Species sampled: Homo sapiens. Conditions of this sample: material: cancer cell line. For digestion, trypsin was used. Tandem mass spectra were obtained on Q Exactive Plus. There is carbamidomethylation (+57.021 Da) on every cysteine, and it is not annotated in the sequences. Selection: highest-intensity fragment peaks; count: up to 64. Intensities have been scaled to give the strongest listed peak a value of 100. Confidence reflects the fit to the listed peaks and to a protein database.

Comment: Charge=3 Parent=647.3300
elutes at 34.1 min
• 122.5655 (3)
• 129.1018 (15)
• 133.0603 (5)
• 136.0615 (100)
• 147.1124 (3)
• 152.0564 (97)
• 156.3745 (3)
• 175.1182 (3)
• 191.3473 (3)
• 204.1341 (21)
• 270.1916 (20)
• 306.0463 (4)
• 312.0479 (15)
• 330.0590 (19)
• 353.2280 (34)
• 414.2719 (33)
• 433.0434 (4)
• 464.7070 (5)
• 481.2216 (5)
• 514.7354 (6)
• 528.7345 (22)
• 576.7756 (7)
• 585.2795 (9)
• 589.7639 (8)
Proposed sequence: RLT[Phospho]PQHDQIQTQPLGK (confidence 99%)
Chemical formula: C80H135N26O28P; Explained intensity: 37%; Bond coverage: 7 of 15; Source protein: mRNA-decapping enzyme 1A (DCP1A, Q9NPI6); Location: 399-414; Protein's organism: Homo sapiens; Specificity: one end was not made by the enzyme; Order not shown by the fragments: R1-L2, T3-D7, Q10-Q12, P13-L14
Annotation:
m/z 147.1124: y1
m/z 204.1341: y2
m/z 414.2719: y4
m/z 270.1916: b2
m/z 464.7070: b7^2+
m/z 528.7345: b8^2+
m/z 585.2795: b9^2+
m/z 129.1018: y1-H2O
m/z 353.2280: b3-H3PO4